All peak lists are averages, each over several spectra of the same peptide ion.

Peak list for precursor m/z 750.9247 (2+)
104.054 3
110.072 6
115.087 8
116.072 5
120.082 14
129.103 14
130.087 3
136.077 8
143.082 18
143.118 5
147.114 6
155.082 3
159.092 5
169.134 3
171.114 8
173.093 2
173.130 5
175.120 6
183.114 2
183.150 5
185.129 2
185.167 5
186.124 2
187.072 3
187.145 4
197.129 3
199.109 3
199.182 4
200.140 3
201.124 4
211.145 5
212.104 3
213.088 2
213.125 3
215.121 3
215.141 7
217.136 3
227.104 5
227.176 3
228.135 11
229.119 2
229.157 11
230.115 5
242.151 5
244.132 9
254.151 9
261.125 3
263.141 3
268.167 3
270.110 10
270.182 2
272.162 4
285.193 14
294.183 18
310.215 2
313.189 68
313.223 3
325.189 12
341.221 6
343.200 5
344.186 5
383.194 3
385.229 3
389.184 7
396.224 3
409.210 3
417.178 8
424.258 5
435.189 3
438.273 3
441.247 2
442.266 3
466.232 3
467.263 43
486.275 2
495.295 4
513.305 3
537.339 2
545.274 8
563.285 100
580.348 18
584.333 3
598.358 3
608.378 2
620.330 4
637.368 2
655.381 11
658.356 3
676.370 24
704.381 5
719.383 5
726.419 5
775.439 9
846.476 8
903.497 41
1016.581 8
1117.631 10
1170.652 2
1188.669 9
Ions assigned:
a_1 115.087
F immonium 120.082
y_1-H2O 129.103
y_1-NH3 130.087
b_1 143.082
AV-CO internal 143.118
y_1 147.114
PG internal 155.082
AV internal 171.114
AT internal 173.093
LP-CO internal 183.150
a_2 186.124
TI-CO internal 187.145
TI-H2O internal 197.129
LP internal 211.145
TI internal 215.141
GAV internal 228.135
AVA internal 242.151
VAT-H2O internal 254.151
LPG internal 268.167
PGD internal 270.110
VAT internal 272.162
a_3 285.193
y_2 294.183
VLP internal 310.215
b_3 313.189
IGAV internal 341.221
AVAT internal 343.200
LPGD internal 383.194
y_3 409.210
PGDF internal 417.178
y_4 466.232
b_5-H2O 467.263
y_5-H2O 545.274
y_5 563.285
b_6-H2O 580.348
b_6 598.358
b_7-H2O 637.368
b_7 655.381
y_6-H2O 658.356
y_6 676.370
b_8 726.419
y_7 775.439
y_8 846.476
y_9 903.497
y_10 1016.581
y_11 1117.631
y_12-H2O 1170.652
y_12 1188.669
Best match: [+43.0058]-VAVATIGAVLPGDFK
ID confidence: 0.99
Molecular formula: C69H113N17O20 | Share of listed intensity explained: 74% | Bonds covered: 13 of 14 | Protein: Phenylalanine--tRNA ligase beta subunit (pheT, P07395) | Location: 90-104 | Organism: Escherichia coli | Order not fixed by the main ion series: A2-V3

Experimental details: The specimen is from Escherichia coli. Acquired with HCD fragmentation.